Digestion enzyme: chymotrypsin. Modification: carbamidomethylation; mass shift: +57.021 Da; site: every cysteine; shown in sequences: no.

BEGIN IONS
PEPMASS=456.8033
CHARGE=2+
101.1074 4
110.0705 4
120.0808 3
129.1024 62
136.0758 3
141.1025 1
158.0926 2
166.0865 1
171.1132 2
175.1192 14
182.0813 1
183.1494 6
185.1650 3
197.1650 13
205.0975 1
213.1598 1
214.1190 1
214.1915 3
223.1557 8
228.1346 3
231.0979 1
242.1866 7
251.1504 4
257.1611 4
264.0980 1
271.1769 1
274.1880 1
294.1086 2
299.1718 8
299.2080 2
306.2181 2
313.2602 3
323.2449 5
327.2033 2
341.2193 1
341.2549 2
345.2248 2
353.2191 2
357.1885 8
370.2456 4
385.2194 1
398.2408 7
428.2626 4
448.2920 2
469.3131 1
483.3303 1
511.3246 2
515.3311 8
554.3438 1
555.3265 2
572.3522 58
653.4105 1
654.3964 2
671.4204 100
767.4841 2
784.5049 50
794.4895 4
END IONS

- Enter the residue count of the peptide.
  A total of 9 residues.

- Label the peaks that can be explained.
  175.12	y1 +R
274.19	y2 +V
345.22	y3 +A
515.33	y5 +GL
572.35	y6 +G
671.42	y7 +V
784.50	y8 +L
242.19	b2 +KL
341.25	b3 +V
158.09	y1-NH3
257.16	y2-NH3
555.33	y6-NH3
654.40	y7-NH3
767.48	y8-NH3
323.24	b3-H2O
101.11	a1
214.19	a2
313.26	a3
448.29	precursor-NH3^2+
171.11	internal GL
185.17	internal LV-CO
213.16	internal LV
214.12	internal VGG
228.13	internal GGL
299.17	internal GGLA
327.20	internal LVGG
341.22	internal GLAV

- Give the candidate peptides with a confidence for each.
  1) KLVGGLAVR	99%